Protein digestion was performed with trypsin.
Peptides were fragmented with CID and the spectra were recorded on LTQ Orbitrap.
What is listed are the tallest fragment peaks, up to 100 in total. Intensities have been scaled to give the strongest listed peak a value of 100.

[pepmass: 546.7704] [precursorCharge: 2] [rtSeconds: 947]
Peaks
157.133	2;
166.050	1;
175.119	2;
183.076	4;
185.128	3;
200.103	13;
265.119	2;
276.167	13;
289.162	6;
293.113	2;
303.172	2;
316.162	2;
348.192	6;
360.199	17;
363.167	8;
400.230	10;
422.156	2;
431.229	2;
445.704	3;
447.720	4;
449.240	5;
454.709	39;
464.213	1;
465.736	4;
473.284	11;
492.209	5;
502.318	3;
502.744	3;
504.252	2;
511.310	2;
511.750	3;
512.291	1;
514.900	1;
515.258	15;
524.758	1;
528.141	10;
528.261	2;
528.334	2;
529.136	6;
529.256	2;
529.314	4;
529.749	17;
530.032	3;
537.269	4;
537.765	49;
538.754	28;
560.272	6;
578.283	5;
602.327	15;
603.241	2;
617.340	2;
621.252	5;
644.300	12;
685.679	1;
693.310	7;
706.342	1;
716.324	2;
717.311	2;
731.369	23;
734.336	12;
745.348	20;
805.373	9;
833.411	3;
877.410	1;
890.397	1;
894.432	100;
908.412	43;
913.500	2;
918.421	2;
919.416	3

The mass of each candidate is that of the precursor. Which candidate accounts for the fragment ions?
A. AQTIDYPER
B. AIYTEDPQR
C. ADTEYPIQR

B: AIYTEDPQR.

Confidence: 0.99
Marked peaks: 537.765: precursor-H2O^2 | 908.412: y7 | 454.709: y7^2 | 745.348: y6 | 515.258: y4 | 644.300: y5 | 400.230: y3 | 693.310: b6 | 560.272: b5-H2O | 348.192: b3 | 578.283: b5 | 449.240: b4 | 185.128: b2 | 445.704: y7-H2O^2 | 918.421: b8 | 431.229: b4-H2O | 175.119: y1 | 157.133: a2 | 890.397: y7-H2O